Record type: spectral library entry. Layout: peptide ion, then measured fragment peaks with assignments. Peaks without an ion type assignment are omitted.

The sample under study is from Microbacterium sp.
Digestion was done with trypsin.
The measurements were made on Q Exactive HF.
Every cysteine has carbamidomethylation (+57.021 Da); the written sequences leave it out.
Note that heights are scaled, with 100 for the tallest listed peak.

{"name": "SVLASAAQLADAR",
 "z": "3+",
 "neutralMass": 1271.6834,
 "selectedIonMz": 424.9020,
 "ms2": [[101.072,18,"Q immonium"],[159.113,91,"a2"],[175.119,26,"y1"],[185.128,16,"LA internal"],[187.108,16,"b2"],[246.157,100,"y2"],[361.183,13,"y3"],[432.218,21,"y4"],[545.304,20,"y5"]]}
Match confidence: very strong

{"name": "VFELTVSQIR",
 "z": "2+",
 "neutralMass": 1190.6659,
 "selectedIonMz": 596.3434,
 "ms2": [[84.045,10,"E-H2O immonium"],[86.097,73,"L/I immonium"],[102.055,7,"E immonium"],[120.081,100,"F immonium"],[175.119,51,"y1"],[219.149,80,"a2"],[247.143,53,"b2"],[249.123,8,"FE-CO internal"],[277.117,21,"FE internal"],[376.189,22,"b3"],[503.292,21,"y4"],[602.361,20,"y5"],[703.407,50,"y6"],[816.490,46,"y7"],[927.519,8,"y8-H2O"],[945.538,51,"y8"]]}
Match confidence: very strong